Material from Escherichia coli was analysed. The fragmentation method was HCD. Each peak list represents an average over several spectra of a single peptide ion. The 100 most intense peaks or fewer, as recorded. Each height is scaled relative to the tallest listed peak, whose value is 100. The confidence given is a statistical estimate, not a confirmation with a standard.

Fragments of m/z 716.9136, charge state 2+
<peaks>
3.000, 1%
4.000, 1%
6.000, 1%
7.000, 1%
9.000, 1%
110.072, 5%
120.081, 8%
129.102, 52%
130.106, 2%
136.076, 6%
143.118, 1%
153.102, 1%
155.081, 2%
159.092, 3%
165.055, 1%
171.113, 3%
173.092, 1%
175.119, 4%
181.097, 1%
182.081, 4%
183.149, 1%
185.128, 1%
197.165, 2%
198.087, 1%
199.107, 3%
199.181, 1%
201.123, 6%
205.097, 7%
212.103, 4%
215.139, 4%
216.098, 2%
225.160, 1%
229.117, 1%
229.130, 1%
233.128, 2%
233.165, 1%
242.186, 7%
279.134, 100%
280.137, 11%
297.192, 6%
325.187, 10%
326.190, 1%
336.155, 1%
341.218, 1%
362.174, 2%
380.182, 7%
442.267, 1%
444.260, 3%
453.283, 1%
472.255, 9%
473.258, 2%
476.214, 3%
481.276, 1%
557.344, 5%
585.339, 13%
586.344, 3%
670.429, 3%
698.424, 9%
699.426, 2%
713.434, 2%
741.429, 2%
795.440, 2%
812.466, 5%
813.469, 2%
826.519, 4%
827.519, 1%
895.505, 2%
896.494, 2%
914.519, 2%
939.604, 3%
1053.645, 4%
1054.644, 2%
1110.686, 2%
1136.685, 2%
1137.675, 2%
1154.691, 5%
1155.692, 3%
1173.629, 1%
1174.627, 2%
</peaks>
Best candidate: LKPGGIFLLNTPY (99%)
Mods: none; Share of listed intensity explained: 63%; Backbone bonds with an ion: 8 of 12; Order taken from the database: L1-K2, P3-G5, I6-F7
Matched peaks:
| m/z | ion |
|---|---|
| 120.08 | Imm-F |
| 136.08 | Imm-Y |
| 143.12 | internal GI-CO |
| 155.08 | internal PG |
| 171.11 | internal GI |
| 181.10 | internal TP-H2O |
| 182.08 | y1 |
| 198.09 | internal NT-H2O |
| 199.11 | internal TP |
| 212.10 | internal PGG |
| 216.10 | internal NT |
| 225.16 | b2-NH3 |
| 242.19 | b2 |
| 279.13 | y2 |
| 280.14 | y2 isotope |
| 325.19 | internal PGGI |
| 326.19 | internal PGGI isotope |
| 341.22 | internal LLN |
| 362.17 | y3-H2O |
| 380.18 | y3 |
| 442.27 | internal LLNT |
| 453.28 | b5 |
| 472.26 | internal PGGIF |
| 473.26 | internal PGGIF isotope |
| 476.21 | y4-H2O |
| 585.34 | internal PGGIFL |
| 586.34 | internal PGGIFL isotope |
| 713.43 | b7 |
| 826.52 | b8 |
| 827.52 | b8 isotope |
| 939.60 | b9 |
| 1053.65 | b10 |
| 1054.64 | b10 isotope |
| 1136.69 | b11-H2O |
| 1137.68 | b11-NH3 |
| 1154.69 | b11 |
| 1155.69 | b11 isotope |
| 1173.63 | y11-H2O |
| 1174.63 | y11-H2O isotope |